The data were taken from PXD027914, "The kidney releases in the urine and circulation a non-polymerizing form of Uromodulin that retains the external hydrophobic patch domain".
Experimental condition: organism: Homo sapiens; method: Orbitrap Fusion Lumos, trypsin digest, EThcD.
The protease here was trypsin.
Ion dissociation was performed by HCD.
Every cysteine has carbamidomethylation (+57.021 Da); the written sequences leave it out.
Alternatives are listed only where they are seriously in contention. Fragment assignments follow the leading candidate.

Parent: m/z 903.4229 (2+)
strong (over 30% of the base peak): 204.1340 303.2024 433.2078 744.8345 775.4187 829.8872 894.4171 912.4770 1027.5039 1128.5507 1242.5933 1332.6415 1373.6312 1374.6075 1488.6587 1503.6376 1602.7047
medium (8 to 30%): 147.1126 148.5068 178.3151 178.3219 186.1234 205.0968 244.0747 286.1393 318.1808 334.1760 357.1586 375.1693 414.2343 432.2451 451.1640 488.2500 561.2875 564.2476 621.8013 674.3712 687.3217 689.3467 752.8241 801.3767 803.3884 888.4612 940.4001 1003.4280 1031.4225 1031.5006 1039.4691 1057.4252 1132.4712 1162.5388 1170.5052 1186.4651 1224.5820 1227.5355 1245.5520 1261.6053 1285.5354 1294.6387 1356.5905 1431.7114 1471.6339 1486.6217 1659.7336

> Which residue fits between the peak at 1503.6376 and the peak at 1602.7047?
It works out to 99.0671, which fits valine (V) (residue mass 99.0684).

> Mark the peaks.
147.1126 -> y1; 204.1340 -> y2; 303.2024 -> y3; 432.2451 -> y4; 561.2875 -> y5; 674.3712 -> y6; 775.4187 -> y7; 912.4770 -> y8; 1027.5039 -> y9; 1128.5507 -> y10; 1242.5933 -> y11; 621.8013 -> y11^2; 1373.6312 -> y12; 687.3217 -> y12^2; 1488.6587 -> y13; 744.8345 -> y13^2; 801.3767 -> y14^2; 829.8872 -> y15^2; 205.0968 -> b2; 318.1808 -> b3; 433.2078 -> b4; 564.2476 -> b5; 1031.4225 -> b9; 1132.4712 -> b10; 1245.5520 -> b11; 1374.6075 -> b12; 1503.6376 -> b13; 1602.7047 -> b14; 1659.7336 -> b15; 186.1234 -> y2-H2O; 414.2343 -> y4-H2O; 1224.5820 -> y11-H2O; 1471.6339 -> y13-NH3; 1227.5355 -> b11-H2O; 1356.5905 -> b12-H2O; 1486.6217 -> b13-NH3; 1003.4280 -> a9; 894.4171 -> parent-H2O^2; 286.1393 -> internal GID

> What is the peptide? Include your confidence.
FGIDMNTDHTLEEVGK
Assignment confidence: near certain

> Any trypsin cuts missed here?
No missed sites.

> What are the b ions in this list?
b2, b3, b4, b5, b9, b10, b11, b12, b13, b14 and b15.

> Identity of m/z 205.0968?
m/z 205.0968 represents b2, namely the first 2 residues (FG), charge 1+.